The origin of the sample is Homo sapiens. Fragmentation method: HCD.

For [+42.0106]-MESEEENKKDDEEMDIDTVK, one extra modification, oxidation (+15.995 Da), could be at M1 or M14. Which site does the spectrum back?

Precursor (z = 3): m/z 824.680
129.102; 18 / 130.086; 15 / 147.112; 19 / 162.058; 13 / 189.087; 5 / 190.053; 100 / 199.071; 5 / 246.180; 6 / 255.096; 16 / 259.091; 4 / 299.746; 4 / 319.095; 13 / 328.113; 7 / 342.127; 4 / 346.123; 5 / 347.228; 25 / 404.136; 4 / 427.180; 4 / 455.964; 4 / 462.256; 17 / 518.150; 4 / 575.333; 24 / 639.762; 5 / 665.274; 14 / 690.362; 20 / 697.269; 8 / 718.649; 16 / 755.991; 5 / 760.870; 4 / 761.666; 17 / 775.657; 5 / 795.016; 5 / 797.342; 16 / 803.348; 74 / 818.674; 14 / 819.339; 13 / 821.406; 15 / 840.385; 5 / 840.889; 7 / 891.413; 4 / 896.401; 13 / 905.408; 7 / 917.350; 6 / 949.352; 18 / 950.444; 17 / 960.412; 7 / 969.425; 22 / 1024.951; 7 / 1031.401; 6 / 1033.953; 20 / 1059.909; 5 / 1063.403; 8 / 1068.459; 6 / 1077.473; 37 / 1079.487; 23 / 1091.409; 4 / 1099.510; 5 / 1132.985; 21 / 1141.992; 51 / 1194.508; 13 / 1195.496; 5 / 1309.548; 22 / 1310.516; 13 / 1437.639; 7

Judged by b1 at 190.053, y9 at 1079.487 and y19²⁺ at 1141.992, the fit is to M1 and not to M14. The site turns out to be M1: [+42.0106]-M[+15.9949]ESEEENKKDDEEMDIDTVK.

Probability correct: 0.99
Peak annotations:
* 147.11 = y1
* 246.18 = y2
* 347.23 = y3
* 462.26 = y4
* 575.33 = y5
* 690.36 = y6
* 821.41 = y7
* 950.44 = y8
* 1079.49 = y9
* 1194.51 = y10
* 1309.55 = y11
* 1437.64 = y12
* 840.39 = y14²⁺
* 969.43 = y16²⁺
* 1033.95 = y17²⁺
* 1077.47 = y18²⁺
* 718.65 = y18³⁺
* 1141.99 = y19²⁺
* 761.67 = y19³⁺
* 190.05 = b1
* 319.10 = b2
* 639.76 = b10²⁺
* 697.27 = b11²⁺
* 949.35 = b15²⁺
* 1063.40 = b17²⁺
* 129.10 = y1-H2O
* 130.09 = y1-NH3
* 896.40 = y15-NH3²⁺
* 960.41 = y16-H2O²⁺
* 1024.95 = y17-H2O²⁺
* 1068.46 = y18-H2O²⁺
* 1132.99 = y19-H2O²⁺
* 255.10 = b2-CH4SO
* 342.13 = b3-CH4SO
* 162.06 = a1
* 803.35 = precursor-CH4SO³⁺
* 818.67 = precursor-H2O³⁺
* 259.09 = int EE
* 328.11 = int ESE-H2O
* 346.12 = int ESE
* 840.89 = y14²⁺ iso1